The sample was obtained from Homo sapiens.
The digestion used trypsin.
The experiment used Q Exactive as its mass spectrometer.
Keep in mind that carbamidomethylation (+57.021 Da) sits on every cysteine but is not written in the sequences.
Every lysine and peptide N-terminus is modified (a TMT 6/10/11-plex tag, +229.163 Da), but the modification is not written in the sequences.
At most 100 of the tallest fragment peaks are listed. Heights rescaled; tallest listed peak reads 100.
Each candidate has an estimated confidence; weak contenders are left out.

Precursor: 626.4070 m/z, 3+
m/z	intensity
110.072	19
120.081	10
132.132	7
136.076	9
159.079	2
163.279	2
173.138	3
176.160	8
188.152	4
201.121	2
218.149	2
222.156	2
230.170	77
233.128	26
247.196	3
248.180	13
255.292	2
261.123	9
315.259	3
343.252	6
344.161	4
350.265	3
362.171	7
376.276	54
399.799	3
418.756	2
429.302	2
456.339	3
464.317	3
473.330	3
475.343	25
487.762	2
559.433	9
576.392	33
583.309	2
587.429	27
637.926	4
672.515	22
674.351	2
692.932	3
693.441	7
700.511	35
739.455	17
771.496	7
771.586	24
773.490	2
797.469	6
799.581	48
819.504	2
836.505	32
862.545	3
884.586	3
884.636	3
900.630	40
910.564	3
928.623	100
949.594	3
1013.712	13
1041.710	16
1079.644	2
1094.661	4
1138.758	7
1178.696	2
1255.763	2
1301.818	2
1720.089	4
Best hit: KLVELPYTVK
ID confidence: 0.99
Lower-ranked matches: n/a
Calculated monoisotopic mass: 1876.2006 Da
Precursor mass error: -0.8 ppm
Share of listed intensity explained: 79%
Backbone bonds with an ion: 9 of 9
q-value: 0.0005
Protein: tRNA N6-adenosine threonylcarbamoyltransferase (OSGEP, Q9NPF4)
Residues the ladder does not order: none
Ions assigned: 136.08 imm. Y; 230.17 cleaved tag; 233.13 internal PY-CO; 261.12 internal PY; 344.16 internal PYT-H2O; 362.17 internal PYT; 376.28 y1; 418.76 y5++; 475.34 y2; 559.43 a1; 576.39 y3; 587.43 b1; 672.52 a2; 692.93 b8-H2O++; 700.51 b2; 739.46 y4; 771.59 a3; 799.58 b3; 836.51 y5; 900.63 a4; 928.62 b4; 949.59 y6; 1013.71 a5; 1041.71 b5; 1138.76 b6; 1301.82 b7